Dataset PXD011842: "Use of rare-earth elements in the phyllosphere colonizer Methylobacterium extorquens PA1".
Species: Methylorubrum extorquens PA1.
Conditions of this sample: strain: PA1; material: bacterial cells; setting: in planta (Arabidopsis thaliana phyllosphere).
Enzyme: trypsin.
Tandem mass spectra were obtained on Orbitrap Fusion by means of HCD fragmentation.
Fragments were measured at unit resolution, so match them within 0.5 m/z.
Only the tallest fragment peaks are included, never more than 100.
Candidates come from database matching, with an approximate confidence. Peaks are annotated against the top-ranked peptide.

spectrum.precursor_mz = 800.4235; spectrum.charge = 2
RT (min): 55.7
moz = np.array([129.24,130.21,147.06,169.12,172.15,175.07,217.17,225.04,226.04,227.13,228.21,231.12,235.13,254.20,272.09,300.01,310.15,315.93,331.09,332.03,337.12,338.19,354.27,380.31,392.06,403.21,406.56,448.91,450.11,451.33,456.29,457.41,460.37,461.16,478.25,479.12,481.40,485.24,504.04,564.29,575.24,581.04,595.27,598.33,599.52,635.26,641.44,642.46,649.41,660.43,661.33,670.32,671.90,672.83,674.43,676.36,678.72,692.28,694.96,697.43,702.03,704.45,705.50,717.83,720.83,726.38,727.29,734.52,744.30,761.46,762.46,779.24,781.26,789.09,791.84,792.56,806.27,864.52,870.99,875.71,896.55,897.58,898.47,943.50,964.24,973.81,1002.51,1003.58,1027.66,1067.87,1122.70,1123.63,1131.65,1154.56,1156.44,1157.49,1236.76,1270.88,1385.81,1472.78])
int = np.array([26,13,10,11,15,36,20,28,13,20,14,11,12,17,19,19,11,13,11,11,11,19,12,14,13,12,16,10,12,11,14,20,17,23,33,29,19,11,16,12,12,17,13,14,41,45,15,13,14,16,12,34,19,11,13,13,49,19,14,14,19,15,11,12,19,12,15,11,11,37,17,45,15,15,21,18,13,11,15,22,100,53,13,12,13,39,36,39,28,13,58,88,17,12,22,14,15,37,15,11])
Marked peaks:
175.07  y1 +R
456.29  y4 +PAI
670.32  y6 +TL
896.55  y8 +PE
448.91  y8++
1122.70  y10 +PE
635.26  y11++ +F
331.09  b3 +KSD
478.25  b4 +F
575.24  b5 +P
704.45  b6 +E
460.37  b4-H2O
461.16  b4-NH3
676.36  a6
897.58  y8 iso1
What it could be:
1) KSDFPEPETLPAIR (very high)
Mods: none | Elemental formula: C72H114N18O23 | Calculated mass: 1598.8304 Da | Matched intensity: 23% | Bond coverage: 7 of 13 | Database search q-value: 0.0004 | Order taken from the database: K1-D3, P7-E8, T9-L10, P11-I13